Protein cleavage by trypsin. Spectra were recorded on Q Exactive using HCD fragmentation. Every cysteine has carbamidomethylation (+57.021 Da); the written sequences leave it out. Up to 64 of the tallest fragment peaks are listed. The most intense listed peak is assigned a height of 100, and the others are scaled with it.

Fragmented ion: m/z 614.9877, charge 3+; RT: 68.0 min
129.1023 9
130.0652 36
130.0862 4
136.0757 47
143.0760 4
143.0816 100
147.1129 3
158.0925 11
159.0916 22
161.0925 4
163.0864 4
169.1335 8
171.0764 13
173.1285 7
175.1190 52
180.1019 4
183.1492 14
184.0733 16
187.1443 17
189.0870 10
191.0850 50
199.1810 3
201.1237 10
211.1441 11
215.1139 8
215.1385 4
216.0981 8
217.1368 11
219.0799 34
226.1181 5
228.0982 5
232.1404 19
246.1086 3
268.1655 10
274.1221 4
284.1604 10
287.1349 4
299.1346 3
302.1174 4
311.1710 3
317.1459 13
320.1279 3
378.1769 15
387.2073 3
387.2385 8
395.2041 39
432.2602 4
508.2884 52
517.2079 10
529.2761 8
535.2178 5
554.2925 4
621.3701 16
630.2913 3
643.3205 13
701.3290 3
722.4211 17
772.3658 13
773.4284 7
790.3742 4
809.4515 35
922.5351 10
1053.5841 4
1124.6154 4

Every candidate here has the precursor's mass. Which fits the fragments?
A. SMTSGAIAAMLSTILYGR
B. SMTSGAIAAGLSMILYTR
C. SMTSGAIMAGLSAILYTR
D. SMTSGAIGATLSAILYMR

Candidate A. Matched b and y ion counts: 14 for A, 7 for B, 4 for C and 4 for D.

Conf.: 0.99
Assignments:
175.12 y(1) +R
232.14 y(2) +G
395.20 y(3) +Y
508.29 y(4) +L
621.37 y(5) +I
722.42 y(6) +T
809.45 y(7) +S
922.54 y(8) +L
1053.58 y(9) +M
1124.62 y(10) +A
219.08 b(2) +SM
320.13 b(3) +T
535.22 b(6) +SGA
790.37 b(9) +IAA
158.09 y(1)-NH3
215.11 y(2)-NH3
378.18 y(3)-NH3
554.29 y(10)-NH3^2
302.12 b(3)-H2O
517.21 b(6)-H2O
630.29 b(7)-H2O
701.33 b(8)-H2O
772.37 b(9)-H2O
191.09 a(2)
143.08 AA internal
161.09 TS-CO internal
171.08 TS-H2O internal
173.13 LS-CO internal
187.14 TI-CO internal
189.09 TS internal
201.12 LS internal
215.14 TI internal
216.10 SGA internal
228.10 TSG-H2O internal
246.11 TSG internal
274.12 AAM internal
317.15 TSGA internal
387.21 IAAM internal
136.08 imm Y